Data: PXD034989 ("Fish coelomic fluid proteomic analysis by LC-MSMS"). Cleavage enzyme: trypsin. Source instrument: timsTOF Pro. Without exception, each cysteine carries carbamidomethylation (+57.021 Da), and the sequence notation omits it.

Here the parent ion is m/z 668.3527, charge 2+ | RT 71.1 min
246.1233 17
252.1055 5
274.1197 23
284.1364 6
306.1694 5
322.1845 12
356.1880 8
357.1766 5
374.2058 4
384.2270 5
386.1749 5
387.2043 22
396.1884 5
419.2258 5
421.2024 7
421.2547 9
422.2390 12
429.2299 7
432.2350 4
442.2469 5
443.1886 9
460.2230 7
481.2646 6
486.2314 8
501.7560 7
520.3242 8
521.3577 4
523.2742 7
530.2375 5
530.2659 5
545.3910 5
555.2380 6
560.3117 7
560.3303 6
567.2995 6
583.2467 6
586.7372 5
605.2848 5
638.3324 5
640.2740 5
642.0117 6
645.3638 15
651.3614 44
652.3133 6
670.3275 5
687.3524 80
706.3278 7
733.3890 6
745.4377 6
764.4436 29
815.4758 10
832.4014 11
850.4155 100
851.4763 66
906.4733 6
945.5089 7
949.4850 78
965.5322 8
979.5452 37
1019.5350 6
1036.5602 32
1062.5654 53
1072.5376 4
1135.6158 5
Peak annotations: 322.1845 (y2), 421.2547 (y3), 520.3242 (y4), 651.3614 (y5), 764.4436 (y6), 851.4763 (y7), 979.5452 (y8), 1036.5602 (y9), 1135.6158 (y10), 357.1766 (b4), 481.2646 (y8-18^2), 1019.5350 (y9-17), 555.2380 (b6-17), 460.2230 (int QSIM)
Sequence: AEVGQSIMVVFR, probability 0.99
Molecular formula: C59H98N16O17S | Monoisotopic mass: 1334.7017 Da | Cleavages seen: 9 of 11 | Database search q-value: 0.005 | Order taken from the database: A1-E2, F11-R12
Apparently also in the isolation window: CLIVYPWTQR, charge 2, m/z 668.35; its peaks: 274.1197 (b2), 387.2043 (b3), 687.3524 (y5), 850.4155 (y6), 949.4850 (y7), 1062.5654 (y8)